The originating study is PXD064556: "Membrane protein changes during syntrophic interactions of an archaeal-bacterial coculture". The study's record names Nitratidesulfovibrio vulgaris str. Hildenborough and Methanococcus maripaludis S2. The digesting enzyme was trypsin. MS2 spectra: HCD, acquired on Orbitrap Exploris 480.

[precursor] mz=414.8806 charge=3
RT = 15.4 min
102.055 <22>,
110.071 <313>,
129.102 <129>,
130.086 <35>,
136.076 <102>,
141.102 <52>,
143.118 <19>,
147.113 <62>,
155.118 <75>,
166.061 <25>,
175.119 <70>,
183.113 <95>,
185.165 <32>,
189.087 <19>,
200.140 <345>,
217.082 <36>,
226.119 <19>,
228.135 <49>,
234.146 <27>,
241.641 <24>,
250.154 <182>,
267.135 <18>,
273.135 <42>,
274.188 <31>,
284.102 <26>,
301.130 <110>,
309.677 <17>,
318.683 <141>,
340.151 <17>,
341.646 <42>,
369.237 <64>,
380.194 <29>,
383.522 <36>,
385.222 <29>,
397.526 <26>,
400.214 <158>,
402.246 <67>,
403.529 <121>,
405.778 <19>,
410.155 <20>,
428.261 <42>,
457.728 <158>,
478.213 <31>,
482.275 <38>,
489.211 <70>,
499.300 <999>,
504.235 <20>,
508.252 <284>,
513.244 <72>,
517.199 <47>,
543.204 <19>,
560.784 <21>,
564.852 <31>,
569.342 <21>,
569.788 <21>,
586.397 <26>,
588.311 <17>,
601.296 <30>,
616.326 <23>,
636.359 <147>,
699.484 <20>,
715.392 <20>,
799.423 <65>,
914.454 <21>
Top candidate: NLTDYHPQVR
Match confidence: very high, 99%
Modifications: none
Chemical formula: C54H83N17O17
Theoretical neutral mass: 1241.6153 Da
Mass error: +3.8 ppm
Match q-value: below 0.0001
Measured neutral mass: 1241.620 Da
Order not fixed by the main ion series: N1-L2
Peak identities: 175.12: y1, 274.19: y2, 402.25: y3, 499.30: y4, 250.15: y4(2+), 636.36: y5, 318.68: y5(2+), 799.42: y6, 400.21: y6(2+), 914.45: y7, 457.73: y7(2+), 508.25: y8(2+), 228.14: b2, 385.22: y3-17, 482.28: y4-17, 241.64: y4-17(2+), 200.14: a2, 189.09: int TD-28, 217.08: int TD, 226.12: int PQ, 273.14: int YH-28, 301.13: int YH, 110.07: imm(H), 136.08: imm(Y)